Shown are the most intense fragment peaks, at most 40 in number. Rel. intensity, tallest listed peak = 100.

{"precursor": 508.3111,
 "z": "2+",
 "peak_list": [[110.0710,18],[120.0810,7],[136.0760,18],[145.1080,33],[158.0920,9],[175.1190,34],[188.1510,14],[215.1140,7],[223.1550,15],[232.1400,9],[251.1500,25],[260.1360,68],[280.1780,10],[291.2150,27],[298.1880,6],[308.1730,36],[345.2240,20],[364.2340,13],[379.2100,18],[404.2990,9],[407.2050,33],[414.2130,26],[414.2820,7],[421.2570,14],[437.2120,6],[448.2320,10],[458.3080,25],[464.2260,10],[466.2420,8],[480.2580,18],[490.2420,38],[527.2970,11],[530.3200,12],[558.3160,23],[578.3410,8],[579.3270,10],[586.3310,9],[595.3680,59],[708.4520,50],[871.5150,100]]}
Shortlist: {"[iTRAQ4plex]-YIHILGR": "near certain"}
Monoisotopic mass: 1014.6096 Da | Precursor neutral mass: 1014.608 Da | Residues whose order the peaks leave open: none
Explained peaks: 110.0710: imm(H), 136.0760: imm(Y), 145.1080: cleaved tag, 158.0920: y1-NH3, 175.1190: y1, 215.1140: y2-NH3, 223.1550: internal IH-CO, 232.1400: y2, 251.1500: internal IH, 280.1780: a1, 298.1880: y5++, 308.1730: b1, 345.2240: y3, 364.2340: internal IHI, 421.2570: b2, 458.3080: y4, 530.3200: a3, 558.3160: b3, 578.3410: y5-NH3, 595.3680: y5, 708.4520: y6

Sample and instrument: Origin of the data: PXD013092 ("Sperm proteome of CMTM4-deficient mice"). Taxon: Mus musculus. Experimental condition: material: sperm; itraq mix: Cmtm4 knockout and wild type. Protease for the digest: trypsin. MS used: Q Exactive.